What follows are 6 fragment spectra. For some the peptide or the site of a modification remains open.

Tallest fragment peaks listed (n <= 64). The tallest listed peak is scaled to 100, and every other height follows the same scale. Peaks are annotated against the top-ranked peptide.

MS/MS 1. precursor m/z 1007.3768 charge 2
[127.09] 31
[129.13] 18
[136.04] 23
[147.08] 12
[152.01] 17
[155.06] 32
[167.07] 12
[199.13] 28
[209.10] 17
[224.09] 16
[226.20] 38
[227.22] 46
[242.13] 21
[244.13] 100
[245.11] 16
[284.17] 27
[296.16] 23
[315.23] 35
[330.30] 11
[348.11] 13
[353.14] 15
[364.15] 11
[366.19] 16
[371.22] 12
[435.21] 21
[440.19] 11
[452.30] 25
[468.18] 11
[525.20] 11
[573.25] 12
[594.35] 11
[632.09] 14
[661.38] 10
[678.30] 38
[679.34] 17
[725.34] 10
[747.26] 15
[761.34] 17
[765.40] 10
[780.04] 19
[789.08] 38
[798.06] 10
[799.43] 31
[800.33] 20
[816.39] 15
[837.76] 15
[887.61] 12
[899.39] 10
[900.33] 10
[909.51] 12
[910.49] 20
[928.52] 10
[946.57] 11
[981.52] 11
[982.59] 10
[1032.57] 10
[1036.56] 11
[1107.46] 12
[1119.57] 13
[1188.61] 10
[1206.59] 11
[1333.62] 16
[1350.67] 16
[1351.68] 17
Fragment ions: 127.09 -> a2 | 129.13 -> y1-H2O | 147.08 -> y1 | 155.06 -> b2 | 224.09 -> b3-H2O | 226.20 -> y2-H2O | 242.13 -> b3 | 244.13 -> y2 | 315.23 -> y3 | 435.21 -> y4-NH3 | 440.19 -> a5 | 452.30 -> y4 | 468.18 -> b5 | 525.20 -> b6 | 594.35 -> b7-H3PO4 | 678.30 -> y6 | 679.34 -> y6 M+1 | 761.34 -> b8-H3PO4 | 765.40 -> y7 | 981.52 -> y9
Interpretation: GPSPEGS[Phospho]S[Phospho]SSESSPEHAPK (less likely); GPSPEGSS[Phospho]SS[Phospho]ESSPEHAPK (less likely); GPSPEGSSS[Phospho]S[Phospho]ESSPEHAPK (less likely); GPSPEGSS[Phospho]S[Phospho]SESSPEHAPK (less likely)
Neutral mass: 2012.739 Da

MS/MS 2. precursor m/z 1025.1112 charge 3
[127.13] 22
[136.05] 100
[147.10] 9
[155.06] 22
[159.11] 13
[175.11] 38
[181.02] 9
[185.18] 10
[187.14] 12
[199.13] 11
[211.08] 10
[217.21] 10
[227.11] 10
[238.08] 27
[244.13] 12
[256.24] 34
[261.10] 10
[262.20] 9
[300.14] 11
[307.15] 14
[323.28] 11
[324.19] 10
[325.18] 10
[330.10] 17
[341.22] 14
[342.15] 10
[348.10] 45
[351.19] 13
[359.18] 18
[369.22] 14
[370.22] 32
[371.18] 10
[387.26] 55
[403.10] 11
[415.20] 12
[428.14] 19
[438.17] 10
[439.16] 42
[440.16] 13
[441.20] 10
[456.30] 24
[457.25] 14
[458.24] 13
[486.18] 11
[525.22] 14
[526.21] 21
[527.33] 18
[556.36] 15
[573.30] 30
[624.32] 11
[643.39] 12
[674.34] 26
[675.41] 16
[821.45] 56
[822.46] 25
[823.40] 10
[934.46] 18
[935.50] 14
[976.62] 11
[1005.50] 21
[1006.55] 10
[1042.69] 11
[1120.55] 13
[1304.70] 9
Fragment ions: 127.13 -> a2 | 155.06 -> b2 | 159.11 -> immonium W | 175.11 -> y1 | 238.08 -> b3-H2O | 256.24 -> b3 | 341.22 -> a4 | 351.19 -> b4-H2O | 369.22 -> b4 | 370.22 -> y3-NH3 | 371.18 -> y3-NH3 M+1 | 387.26 -> y3 | 438.17 -> b5-H2O | 456.30 -> b5 | 525.22 -> b6-H2O | 573.30 -> y4 | 674.34 -> y5 | 821.45 -> y6 | 822.46 -> y6 M+1 | 934.46 -> y7 | 1005.50 -> y8 | 1006.55 -> y8 M+1 | 1120.55 -> y9
Interpretation: GPTLSSS[Phospho]LMHSESELDSDDAIFTWPDR (about even); GPTLSS[Phospho]SLMHSESELDSDDAIFTWPDR (less likely); GPTLSSSLMHSESELDS[Phospho]DDAIFTWPDR (less likely); GPTLSSSLMHS[Phospho]ESELDSDDAIFTWPDR (less likely)
Protein match: Dyslexia-associated protein KIAA0319-like protein (Kiaa0319l, Q8K135)
Species: Mus musculus
Neutral mass: 3072.312 Da

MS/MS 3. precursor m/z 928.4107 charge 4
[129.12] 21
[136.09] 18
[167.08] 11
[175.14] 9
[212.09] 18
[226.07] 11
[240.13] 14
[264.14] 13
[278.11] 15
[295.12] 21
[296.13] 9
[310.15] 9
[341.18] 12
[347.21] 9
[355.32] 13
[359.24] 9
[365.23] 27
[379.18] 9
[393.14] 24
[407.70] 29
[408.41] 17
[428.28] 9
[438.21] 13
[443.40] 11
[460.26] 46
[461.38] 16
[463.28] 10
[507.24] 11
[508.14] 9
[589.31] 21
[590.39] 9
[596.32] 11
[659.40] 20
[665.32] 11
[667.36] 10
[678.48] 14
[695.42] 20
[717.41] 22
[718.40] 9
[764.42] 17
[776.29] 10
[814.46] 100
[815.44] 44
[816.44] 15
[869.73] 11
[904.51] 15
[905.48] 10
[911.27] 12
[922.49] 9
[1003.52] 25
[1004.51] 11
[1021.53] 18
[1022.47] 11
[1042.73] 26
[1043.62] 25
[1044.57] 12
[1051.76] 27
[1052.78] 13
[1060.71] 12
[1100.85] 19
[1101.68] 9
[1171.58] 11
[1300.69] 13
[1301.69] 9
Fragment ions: 175.14 -> y1 | 240.13 -> b2-H2O | 310.15 -> b5(2+) | 407.70 -> y7(2+) | 460.26 -> y4 | 461.38 -> y4 M+1 | 589.31 -> y5 | 590.39 -> y5 M+1 | 717.41 -> y6 | 718.40 -> y6 M+1 | 764.42 -> b7-H3PO4 | 814.46 -> y7 | 815.44 -> y7 M+1 | 869.73 -> y15(2+) | 922.49 -> b9-H3PO4 | 1021.53 -> b10-H3PO4 | 1022.47 -> b10-H3PO4 M+1 | 1100.85 -> y19(2+) or b20-H3PO4(2+) | 1171.58 -> y10 | 1300.69 -> y11 | 1301.69 -> y11 M+1
Interpretation: EKS[Phospho]PPDQSAVPNT[Phospho]PPST[Phospho]PVKLEEDLPQEPTSR (more likely than not); EKSPPDQS[Phospho]AVPNT[Phospho]PPST[Phospho]PVKLEEDLPQEPTSR (less likely); EKS[Phospho]PPDQSAVPNT[Phospho]PPS[Phospho]TPVKLEEDLPQEPTSR (less likely)
Protein match: Alpha-adducin (Add1, Q9QYC0)
Species: Mus musculus
Neutral mass: 3709.614 Da

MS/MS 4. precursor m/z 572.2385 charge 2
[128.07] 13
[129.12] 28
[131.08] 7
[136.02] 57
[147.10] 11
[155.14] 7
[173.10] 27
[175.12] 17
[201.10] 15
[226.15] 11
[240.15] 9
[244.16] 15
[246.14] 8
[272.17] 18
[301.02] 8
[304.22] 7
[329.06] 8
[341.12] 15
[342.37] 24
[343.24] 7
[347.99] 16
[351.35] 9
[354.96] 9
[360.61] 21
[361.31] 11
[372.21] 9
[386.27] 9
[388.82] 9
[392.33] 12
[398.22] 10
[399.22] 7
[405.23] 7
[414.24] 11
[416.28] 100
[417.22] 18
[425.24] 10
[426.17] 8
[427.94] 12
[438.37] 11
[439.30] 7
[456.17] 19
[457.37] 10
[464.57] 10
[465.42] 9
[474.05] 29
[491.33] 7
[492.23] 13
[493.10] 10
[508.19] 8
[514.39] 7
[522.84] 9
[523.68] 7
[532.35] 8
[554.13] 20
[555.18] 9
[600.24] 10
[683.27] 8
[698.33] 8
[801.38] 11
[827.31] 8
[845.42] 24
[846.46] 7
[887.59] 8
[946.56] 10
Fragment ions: 173.10 -> a2 | 175.12 -> y1 | 201.10 -> b2 | 240.15 -> b3-H2O | 244.16 -> y2-H2O | 398.22 -> y4-H2O | 416.28 -> y4 | 417.22 -> y4 M+1 | 522.84 -> y10(2+) | 600.24 -> y6-H3PO4 | 698.33 -> y6 | 845.42 -> y9-H3PO4 | 846.46 -> y9-H3PO4 M+1 | 946.56 -> y10-H3PO4
Interpretation: VTGSTS[Phospho]DPGSR (highly likely); VTGS[Phospho]TSDPGSR (less likely); VTGST[Phospho]SDPGSR (less likely)
Molecular formula: C41H71N14O22P
Precursor error: +1.7 ppm
Share of listed intensity explained: 32%
Protein match: Ubiquitin carboxyl-terminal hydrolase CYLD (Cyld, Q80TQ2)
Species: Mus musculus
Neutral mass: 1142.462 Da

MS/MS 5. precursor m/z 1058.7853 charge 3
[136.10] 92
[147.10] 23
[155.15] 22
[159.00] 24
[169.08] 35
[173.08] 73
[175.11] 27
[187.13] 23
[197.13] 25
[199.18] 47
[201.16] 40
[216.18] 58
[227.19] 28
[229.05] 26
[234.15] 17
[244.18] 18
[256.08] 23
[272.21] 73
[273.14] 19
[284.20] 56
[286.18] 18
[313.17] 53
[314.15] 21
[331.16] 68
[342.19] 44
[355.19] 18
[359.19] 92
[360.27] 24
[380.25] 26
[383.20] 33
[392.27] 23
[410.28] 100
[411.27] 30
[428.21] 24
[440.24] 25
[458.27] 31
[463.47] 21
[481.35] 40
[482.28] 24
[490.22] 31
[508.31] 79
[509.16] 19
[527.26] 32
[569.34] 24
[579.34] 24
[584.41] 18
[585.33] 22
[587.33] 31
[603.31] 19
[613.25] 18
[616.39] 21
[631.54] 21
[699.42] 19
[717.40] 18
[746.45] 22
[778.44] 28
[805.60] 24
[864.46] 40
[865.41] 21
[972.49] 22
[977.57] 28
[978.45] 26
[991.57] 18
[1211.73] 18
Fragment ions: -
Interpretation: no reliable match
Neutral mass: 3173.334 Da

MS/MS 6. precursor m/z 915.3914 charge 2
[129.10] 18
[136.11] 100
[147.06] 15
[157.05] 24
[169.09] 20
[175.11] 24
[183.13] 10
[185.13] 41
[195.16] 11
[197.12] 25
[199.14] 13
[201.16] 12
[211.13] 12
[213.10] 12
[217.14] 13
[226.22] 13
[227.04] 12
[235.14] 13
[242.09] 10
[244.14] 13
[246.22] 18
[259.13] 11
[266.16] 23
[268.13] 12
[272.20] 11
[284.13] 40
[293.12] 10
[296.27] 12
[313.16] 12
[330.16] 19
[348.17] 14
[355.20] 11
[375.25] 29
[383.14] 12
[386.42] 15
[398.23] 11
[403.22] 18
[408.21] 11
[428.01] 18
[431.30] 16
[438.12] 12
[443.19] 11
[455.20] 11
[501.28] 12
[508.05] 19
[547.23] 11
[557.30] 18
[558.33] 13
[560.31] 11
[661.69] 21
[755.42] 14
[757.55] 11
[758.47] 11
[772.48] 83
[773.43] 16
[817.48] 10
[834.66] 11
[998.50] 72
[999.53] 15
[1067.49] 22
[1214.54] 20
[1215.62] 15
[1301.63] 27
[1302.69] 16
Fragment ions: 157.05 -> a2 | 175.11 -> y1 | 185.13 -> b2 | 246.22 -> y2 | 266.16 -> b3-H2O | 284.13 -> b3 | 375.25 -> y3 | 403.22 -> a4 | 431.30 -> b4 | 547.23 -> y5 | 755.42 -> y8-NH3 | 772.48 -> y8 | 773.43 -> y8 M+1 | 998.50 -> y10 | 999.53 -> y10 M+1 | 1067.49 -> y11-H3PO4 | 1214.54 -> y12-H3PO4 | 1215.62 -> y12-H3PO4 M+1 | 1301.63 -> y13-H3PO4 | 1302.69 -> y13-H3PO4 M+1
Interpretation: SPVFSFS[Phospho]PEPGAGDEAR (almost certain)
Molecular formula: C77H113N20O30P
Precursor error: +0.7 ppm
Share of listed intensity explained: 45%
Protein match: Serine/threonine-protein kinase BRSK1 (Brsk1, Q5RJI5)
Species: Mus musculus
Neutral mass: 1828.768 Da

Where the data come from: The sample material stems from Mus musculus. Data acquired on Orbitrap Fusion Lumos. Fragment m/z values are accurate only to about 0.5.